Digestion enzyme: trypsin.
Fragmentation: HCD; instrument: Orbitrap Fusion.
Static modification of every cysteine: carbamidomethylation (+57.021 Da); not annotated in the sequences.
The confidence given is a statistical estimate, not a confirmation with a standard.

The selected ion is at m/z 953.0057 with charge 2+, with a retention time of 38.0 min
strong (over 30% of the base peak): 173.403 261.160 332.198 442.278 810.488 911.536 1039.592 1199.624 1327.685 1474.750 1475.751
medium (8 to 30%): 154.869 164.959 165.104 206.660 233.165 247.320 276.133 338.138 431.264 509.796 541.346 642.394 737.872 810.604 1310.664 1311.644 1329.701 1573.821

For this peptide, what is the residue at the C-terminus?
R, that is, arginine.

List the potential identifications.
{"FIAVFQCQTPATVGPIR": "high, 99%"}

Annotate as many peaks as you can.
a2: 233.165
b2: 261.160
int(FQ): 276.133
b3: 332.198
b4: 431.264
y4: 442.278
y5: 541.346
y6: 642.394
y13²⁺: 737.872
y8: 810.488
y9: 911.536
y10: 1039.592
y11: 1199.624
y12-NH3: 1310.664
y12: 1327.685
y13: 1474.750
y13 isotope: 1475.751
y14: 1573.821

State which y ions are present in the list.
y4, y5, y6, y8, y9, y10, y11, y12, y13 and y14.

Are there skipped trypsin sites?
Zero missed sites.

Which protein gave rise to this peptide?
Putative lipoprotein YerB (yerB, A0A0D8FX20), residues 130 to 146.

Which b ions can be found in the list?
b2, b3 and b4.